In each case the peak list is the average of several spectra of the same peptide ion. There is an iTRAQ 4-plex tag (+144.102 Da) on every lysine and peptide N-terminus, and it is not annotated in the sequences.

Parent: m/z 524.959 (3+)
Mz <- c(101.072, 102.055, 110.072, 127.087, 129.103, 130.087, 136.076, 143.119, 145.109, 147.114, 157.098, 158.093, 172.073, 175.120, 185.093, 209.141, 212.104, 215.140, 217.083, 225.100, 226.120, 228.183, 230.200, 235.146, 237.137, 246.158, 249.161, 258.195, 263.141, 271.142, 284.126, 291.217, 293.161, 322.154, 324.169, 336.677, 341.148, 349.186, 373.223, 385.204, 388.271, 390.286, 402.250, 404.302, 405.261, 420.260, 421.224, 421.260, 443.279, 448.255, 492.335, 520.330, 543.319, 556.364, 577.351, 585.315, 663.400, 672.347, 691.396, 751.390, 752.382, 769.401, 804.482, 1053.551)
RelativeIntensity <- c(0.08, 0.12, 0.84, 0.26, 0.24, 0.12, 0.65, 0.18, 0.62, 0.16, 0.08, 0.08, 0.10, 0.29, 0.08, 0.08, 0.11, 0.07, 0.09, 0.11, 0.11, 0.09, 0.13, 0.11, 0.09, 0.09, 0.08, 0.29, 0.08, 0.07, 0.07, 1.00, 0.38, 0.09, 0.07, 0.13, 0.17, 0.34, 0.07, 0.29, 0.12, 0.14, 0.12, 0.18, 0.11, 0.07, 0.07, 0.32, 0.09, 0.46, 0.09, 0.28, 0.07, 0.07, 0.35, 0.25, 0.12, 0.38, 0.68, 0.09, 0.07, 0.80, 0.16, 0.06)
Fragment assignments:
Imm-H	110.072
y(7)	769.401
b(5)	691.396
Imm-Y	136.076
tag ion	145.109
y(4)	448.255
y(6)	672.347
y(5) 2+	293.161
b(4)	577.351
y(3)	349.186
b(2)	421.260
y(1)	175.120
y(7) 2+	385.204
b(1)	258.195
b(3)	520.330
y(5)	585.315
VG-CO internal	129.103
b(6)	804.482
y(6) 2+	336.677
a(1)	230.200
a(5)	663.400
SH internal	225.100
YV-CO internal	235.146
GN internal	172.073
y(7)-H2O	751.390
a(3)	492.335
PSH internal	322.154
HV internal	237.137
VG internal	157.098
HV-CO internal	209.141
YV internal	263.141
PS internal	185.093
y(1)-NH3	158.093
y(7)-H2O iso1	752.382
SHV internal	324.169
PSHV internal	421.224
VGN internal	271.142
y(10)	1053.551
Peptide call: IYVGNLPSHVSSR (very strong)
Formula: C67[13C]3H113N20[15N]O20
Calculated mass: 1571.8542 Da
Explained intensity: 71%
Residues whose order the peaks leave open: none

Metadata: The sample comes from Plasmodium falciparum. The spectra were recorded with HCD fragmentation.